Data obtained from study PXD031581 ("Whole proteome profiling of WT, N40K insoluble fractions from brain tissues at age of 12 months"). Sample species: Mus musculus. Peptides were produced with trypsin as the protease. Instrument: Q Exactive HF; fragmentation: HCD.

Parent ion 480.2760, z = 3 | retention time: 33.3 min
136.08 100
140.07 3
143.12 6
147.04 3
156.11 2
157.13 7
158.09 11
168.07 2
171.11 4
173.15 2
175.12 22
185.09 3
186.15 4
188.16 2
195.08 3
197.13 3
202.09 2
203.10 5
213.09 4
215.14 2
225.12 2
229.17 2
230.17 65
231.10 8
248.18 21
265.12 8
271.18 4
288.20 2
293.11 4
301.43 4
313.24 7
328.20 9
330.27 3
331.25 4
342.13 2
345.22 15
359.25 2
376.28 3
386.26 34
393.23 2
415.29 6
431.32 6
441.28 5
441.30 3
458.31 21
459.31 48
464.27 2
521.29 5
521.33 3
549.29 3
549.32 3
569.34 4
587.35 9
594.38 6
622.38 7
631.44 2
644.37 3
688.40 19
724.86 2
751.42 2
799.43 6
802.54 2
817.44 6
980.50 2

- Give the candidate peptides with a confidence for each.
  TK[TMT6plex]YETELGLR
Probability correct: 99%

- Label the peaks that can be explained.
  immonium Y at 136.08 | int LG-CO at 143.12 | y1-NH3 at 158.09 | int LG at 171.11 | y1 at 175.12 | int ET-CO at 203.10 | int ET-H2O at 213.09 | intact tag at 230.17 | int ET at 231.10 | int YE-CO at 265.12 | y2-NH3 at 271.18 | y2 at 288.20 | int YE at 293.11 | y3-NH3 at 328.20 | y3 at 345.22 | a2 at 431.32 | y4-NH3 at 441.28 | b2-H2O at 441.30 | y4 at 458.31 | b2 at 459.31 | int K[TMT6plex]Y at 521.33 | y5-H2O at 569.34 | y5 at 587.35 | a3 at 594.38 | b3 at 622.38 | y6 at 688.40 | b4 at 751.42 | y7-H2O at 799.43 | y7 at 817.44 | y8 at 980.50

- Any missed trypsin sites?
  1, on the C-terminal side of K2.

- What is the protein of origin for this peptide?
  Keratin, type I cuticular Ha1 (Krt31, Q61765), residues 143 to 152.